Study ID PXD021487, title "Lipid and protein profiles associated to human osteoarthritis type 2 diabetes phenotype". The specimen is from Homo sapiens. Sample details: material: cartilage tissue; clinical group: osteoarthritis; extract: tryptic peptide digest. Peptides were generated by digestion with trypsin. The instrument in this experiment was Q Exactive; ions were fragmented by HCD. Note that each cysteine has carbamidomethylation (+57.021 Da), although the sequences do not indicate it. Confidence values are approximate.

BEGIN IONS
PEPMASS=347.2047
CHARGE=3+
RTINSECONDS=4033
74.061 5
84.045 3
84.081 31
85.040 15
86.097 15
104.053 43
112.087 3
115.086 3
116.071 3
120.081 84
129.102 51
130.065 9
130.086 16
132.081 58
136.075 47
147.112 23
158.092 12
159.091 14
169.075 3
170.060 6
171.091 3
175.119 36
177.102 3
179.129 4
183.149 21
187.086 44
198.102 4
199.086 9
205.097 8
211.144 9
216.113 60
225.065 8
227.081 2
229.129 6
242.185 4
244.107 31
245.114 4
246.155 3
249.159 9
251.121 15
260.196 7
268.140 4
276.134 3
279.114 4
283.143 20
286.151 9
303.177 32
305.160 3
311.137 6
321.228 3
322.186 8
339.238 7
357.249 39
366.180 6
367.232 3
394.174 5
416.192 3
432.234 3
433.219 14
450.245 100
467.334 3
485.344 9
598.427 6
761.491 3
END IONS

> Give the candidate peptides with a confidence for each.
MFYIKPIK [99%]

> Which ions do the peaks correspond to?
  74.061 y1(2+)
  84.081 Imm-K-NH3
  86.097 Imm-L/I
  104.053 Imm-M
  120.081 Imm-F
  129.102 y1-H2O
  130.086 y1-NH3
  136.075 Imm-Y
  147.112 y1
  179.129 y3(2+)
  242.185 y2-H2O
  251.121 a2
  260.196 y2
  279.114 b2
  339.238 y3-H2O
  357.249 y3
  467.334 y4-H2O
  485.344 y4
  598.427 y5
  761.491 y6

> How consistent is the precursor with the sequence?
With a calculated m/z of 347.2051, the error comes to -1.3 ppm.

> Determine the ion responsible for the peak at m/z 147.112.
Peak at m/z 147.112, assigned y1: the last residue (K), charge 1+.

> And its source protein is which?
Leukocyte cell-derived chemotaxin-2 (LECT2, O14960), residues 102 to 109.